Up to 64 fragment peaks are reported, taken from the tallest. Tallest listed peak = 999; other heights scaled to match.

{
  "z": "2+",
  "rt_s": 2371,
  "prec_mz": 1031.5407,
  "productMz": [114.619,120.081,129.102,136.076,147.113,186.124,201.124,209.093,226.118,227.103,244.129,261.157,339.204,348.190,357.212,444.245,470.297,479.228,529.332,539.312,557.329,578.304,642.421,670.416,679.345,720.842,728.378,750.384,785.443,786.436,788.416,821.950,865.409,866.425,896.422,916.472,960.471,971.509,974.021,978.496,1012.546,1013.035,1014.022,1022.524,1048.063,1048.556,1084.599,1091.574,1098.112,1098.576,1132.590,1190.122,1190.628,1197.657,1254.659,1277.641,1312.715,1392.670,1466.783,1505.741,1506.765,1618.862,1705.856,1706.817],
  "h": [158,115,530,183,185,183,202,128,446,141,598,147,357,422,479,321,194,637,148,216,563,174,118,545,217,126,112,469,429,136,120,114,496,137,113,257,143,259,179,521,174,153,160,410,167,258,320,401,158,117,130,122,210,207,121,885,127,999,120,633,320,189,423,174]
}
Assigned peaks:
* 129.102 = y1-H2O+
* 147.113 = y1+
* 201.124 = int IS
* 226.118 = b2-H2O+
* 227.103 = b2-NH3+
* 244.129 = b2+
* 261.157 = y2+
* 339.204 = b3-H2O+
* 348.190 = y3+
* 357.212 = b3+
* 444.245 = b4+
* 479.228 = y4+
* 529.332 = a5+
* 539.312 = b5-H2O+
* 557.329 = b5+
* 578.304 = y5+
* 642.421 = a6+
* 670.416 = b6+
* 679.345 = y6+
* 750.384 = y7+
* 785.443 = b7+
* 865.409 = y8+
* 960.471 = y9-H2O+
* 971.509 = b9+
* 974.021 = y18++
* 978.496 = y9+
* 1022.524 = prec-H2O++
* 1084.599 = b10+
* 1091.574 = y10+
* 1197.657 = b11+
* 1277.641 = y12+
* 1312.715 = b12+
* 1392.670 = y13+
* 1466.783 = b14-H2O+
* 1505.741 = y14+
* 1618.862 = y15+
* 1705.856 = y16+
Candidate: DKISLLDGEIIDATVMSNK (confident)
Modified residues: none
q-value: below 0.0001
Organism: Cellulophaga lytica
Residues whose order the peaks leave open: G8-E9

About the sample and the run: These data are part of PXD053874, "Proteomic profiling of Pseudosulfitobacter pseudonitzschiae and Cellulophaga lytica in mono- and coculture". The study covers Cellulophaga lytica and Pseudosulfitobacter pseudonitzschiae. Recorded for this sample: material: cells from agar colonies; medium: RMAR agar (1.2% agar). enzyme=trypsin. The mass spectrometer used was Orbitrap Exploris 480, with HCD as the fragmentation method.